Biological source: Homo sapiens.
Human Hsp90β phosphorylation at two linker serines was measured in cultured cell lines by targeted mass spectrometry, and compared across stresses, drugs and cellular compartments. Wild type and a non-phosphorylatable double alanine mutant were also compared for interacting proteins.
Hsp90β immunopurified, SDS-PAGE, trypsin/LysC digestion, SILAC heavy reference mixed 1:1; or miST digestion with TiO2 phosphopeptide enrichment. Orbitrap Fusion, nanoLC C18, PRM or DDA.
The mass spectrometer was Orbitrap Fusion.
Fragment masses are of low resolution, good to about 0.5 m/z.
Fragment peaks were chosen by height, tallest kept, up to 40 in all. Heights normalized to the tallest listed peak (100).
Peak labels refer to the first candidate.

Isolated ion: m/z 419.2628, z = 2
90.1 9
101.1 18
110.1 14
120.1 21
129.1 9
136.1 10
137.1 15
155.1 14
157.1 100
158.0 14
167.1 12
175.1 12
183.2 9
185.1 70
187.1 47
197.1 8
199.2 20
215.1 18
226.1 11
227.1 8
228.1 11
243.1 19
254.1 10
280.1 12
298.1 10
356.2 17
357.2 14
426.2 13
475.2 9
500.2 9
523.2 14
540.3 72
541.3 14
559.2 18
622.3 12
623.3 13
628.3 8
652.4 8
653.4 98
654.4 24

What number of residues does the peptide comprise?
7 residues.

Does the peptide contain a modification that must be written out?
Yes. Mods: a heavy SILAC label on R7.

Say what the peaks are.
157.1 a2+, 653.4 y5+, 540.3 y4+, 185.1 y1+ or b2+, 654.4 y5+ 13C, 541.3 y4+ 13C, 523.2 b5-NH3+ or y4-NH3+, 426.2 y3+, 167.1 b2-H2O+ or y1-H2O+, 280.1 b3-H2O+ or y2-H2O+, 298.1 y2+ or b3+

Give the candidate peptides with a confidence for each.
ALLNQLR[Label:13C(6)15N(4)]
Confidence in the match: 0.99
Other candidates: none found

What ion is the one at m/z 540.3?
The ion y4+ gives the peak at m/z 540.3; it corresponds to the last 4 residues (NQLR), charge 1+.

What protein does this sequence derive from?
Gamma-tubulin complex component 3 (TUBGCP3, Q96CW5), residues 770 to 776.

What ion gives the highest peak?
The peak at m/z 157.1 is a2+: the first 2 residues (AL), charge 1+, minus CO.

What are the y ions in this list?
y3, y4 and y5.